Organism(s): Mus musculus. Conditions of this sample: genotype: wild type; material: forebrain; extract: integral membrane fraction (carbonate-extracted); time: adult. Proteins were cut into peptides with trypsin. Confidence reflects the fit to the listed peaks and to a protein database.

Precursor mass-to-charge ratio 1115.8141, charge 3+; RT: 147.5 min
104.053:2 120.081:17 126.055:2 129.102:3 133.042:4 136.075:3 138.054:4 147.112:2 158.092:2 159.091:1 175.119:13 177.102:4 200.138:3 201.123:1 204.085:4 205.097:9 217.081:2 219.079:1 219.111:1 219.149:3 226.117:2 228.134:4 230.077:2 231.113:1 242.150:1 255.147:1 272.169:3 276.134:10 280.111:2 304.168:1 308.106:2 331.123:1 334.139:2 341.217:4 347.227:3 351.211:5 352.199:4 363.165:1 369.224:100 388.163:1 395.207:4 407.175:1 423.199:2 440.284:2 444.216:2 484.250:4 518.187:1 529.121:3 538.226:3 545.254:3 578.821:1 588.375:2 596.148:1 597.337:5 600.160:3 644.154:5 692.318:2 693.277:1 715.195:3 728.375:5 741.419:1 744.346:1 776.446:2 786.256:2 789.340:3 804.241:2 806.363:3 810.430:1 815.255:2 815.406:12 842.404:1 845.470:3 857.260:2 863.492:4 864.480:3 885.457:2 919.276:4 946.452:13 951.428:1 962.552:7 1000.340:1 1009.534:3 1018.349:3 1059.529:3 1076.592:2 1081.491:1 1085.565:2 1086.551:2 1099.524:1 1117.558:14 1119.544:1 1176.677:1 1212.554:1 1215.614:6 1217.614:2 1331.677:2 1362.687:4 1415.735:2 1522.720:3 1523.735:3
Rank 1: GFAFDC[+47.9847]DDVNFTTDNLC[+57.0215]FVGLMSMIDPPR (85%); else another sequence or form (15%)
Error: +2.1 ppm; Matched intensity: 68%; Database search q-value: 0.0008; Species: Mus musculus; Precursor neutral mass: 3344.420 Da
Peak labels: immonium M (104.05) | immonium F (120.08) | immonium C(cam) (133.04) | y1-17 (158.09) | y1 (175.12) | a2 (177.10) | int(NL-28) (200.14) | b2 (205.10) | int(TD) (217.08) | int(MS) (219.08) | int(FA) (219.11) | int(NL) (228.13) | int(DN) (230.08) | y2-17 (255.15) | y2 (272.17) | b3 (276.13) | int(C[+57.0215]F-28) (280.11) | int(FVG) (304.17) | int(C[+57.0215]F) (308.11) | int(TDN) (331.12) | int(AFD) (334.14) | y3-18 (351.21) | y3-17 (352.20) | int(NFT) (363.17) | y3 (369.22) | int(NLC[+57.0215]) (388.16) | a4 (395.21) | int(C[+57.0215]FV) (407.18) | b4 (423.20) | y4 (484.25) | int(FDC[+47.9847]D) (529.12) | b5 (538.23) | y5 (597.34) | y6 (728.38) | b7 (804.24) | y7 (815.41) | b8 (919.28) | y8 (946.45) | b9-18 (1000.34) | b9 (1018.35) | y9 (1059.53) | y10-17 (1099.52) | y11 (1215.61) | y12 (1362.69) | y13 (1522.72) | y13 M+1 (1523.74)